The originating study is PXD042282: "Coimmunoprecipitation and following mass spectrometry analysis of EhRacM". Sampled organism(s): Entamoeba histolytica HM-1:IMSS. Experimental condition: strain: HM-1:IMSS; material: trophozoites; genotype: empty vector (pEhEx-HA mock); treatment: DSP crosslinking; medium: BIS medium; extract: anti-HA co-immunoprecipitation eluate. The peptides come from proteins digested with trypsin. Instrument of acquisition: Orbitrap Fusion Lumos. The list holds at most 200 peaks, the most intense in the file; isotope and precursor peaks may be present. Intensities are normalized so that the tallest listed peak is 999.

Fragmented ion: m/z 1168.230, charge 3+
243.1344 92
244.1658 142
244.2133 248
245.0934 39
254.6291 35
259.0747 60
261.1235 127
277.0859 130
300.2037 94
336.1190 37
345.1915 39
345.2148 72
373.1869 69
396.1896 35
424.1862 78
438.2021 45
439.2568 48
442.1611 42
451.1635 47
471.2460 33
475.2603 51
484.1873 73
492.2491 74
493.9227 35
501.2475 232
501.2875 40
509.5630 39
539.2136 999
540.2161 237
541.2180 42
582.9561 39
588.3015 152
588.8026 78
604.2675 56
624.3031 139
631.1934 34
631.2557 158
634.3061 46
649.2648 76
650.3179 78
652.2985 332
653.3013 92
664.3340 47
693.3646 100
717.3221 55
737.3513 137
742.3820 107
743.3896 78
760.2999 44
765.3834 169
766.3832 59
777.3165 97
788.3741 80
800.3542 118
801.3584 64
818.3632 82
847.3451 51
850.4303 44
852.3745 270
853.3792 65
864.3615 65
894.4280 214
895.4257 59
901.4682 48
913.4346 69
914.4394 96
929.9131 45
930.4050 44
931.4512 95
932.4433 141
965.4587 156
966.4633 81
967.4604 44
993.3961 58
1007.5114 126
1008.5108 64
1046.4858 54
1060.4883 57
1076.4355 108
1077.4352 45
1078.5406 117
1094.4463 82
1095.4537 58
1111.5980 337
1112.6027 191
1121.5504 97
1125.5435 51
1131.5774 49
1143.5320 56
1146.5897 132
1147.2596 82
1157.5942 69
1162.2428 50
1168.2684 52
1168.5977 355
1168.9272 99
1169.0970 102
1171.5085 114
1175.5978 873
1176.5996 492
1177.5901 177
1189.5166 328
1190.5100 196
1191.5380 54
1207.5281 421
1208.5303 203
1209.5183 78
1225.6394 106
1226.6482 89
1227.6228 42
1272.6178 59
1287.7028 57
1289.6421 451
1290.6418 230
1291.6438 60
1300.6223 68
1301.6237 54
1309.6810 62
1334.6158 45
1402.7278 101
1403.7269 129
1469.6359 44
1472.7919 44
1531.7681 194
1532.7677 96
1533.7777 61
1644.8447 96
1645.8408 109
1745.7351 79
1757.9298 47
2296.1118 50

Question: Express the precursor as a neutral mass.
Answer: 3501.668 Da, from (m/z − 1.00728) × 3.

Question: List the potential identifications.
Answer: EM[Oxidation]PQFQSETLPYYDIIELNPLLDSSAM[Oxidation]TPK
Assignment confidence: 0.99
Alternative assignments: none in contention

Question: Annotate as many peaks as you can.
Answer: int. IE (243.1344), y2 (244.1658), int. M[Oxidation]P (245.0934), b2-H2O (259.0747), int. PY (261.1235), b2 (277.0859), y3 (345.2148), int. PQF (373.1869), int. PYY (424.1862), int. PLLD (439.2568), int. YYD (442.1611), int. DIIE (471.2460), b4-H2O (484.1873), y4 (492.2491), int. PQFQ (501.2475), int. PYYD (539.2136), int. PYYD 13C (540.2161), int. PYYD 13C2 (541.2180), y11²⁺ (588.3015), y11²⁺ 13C (588.8026), b5-H2O (631.2557), b5 (649.2648), y6 (650.3179), int. PYYDI (652.2985), int. PYYDI 13C (653.3013), int. PQFQSE (717.3221), y7 (737.3513), b6-NH3 (760.2999), int. PYYDII (765.3834), int. PYYDII 13C (766.3832), b6 (777.3165), y8-CH4SO (788.3741), b7-CH4SO (800.3542), b7-CH4SO 13C (801.3584), y8 (852.3745), y8 13C (853.3792), b7 (864.3615), y9-CH4SO (901.4682), y9 (965.4587), y9 13C (966.4633), y9 13C2 (967.4604), b8 (993.3961), b9-H2O (1076.4355), b9-H2O 13C (1077.4352), y10 (1078.5406), b9 (1094.4463), b9 13C (1095.4537), y11-CH4SO (1111.5980), y11-CH4SO 13C (1112.6027), b10-CH4SO (1143.5320), y11-H2O (1157.5942), y11 (1175.5978), y11 13C (1176.5996), b10-H2O (1189.5166), b10-H2O 13C (1190.5100), b10 (1207.5281), b10 13C (1208.5303), y12-CH4SO (1225.6394), y12-CH4SO 13C (1226.6482), y12-NH3 (1272.6178), y12 (1289.6421), y12 13C (1290.6418), y12 13C2 (1291.6438), y13 (1402.7278), y13 13C (1403.7269), y14 (1531.7681), y14 13C (1532.7677), y14 13C2 (1533.7777), y15 (1644.8447), y15 13C (1645.8408), b14 (1745.7351), y16 (1757.9298)

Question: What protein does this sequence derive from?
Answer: asparaginase (EHI_178920, C4LUV6), residues 53 to 82 (other genes whose proteins hold it: 1).

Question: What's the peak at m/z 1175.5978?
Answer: Peak m/z 1175.5978 -> y11: the last 11 residues (PLLDSSAMTPK), charge 1+.

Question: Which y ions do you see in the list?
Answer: y2, y3, y4, y6, y7, y8, y9, y10, y11, y12, y13, y14, y15 and y16.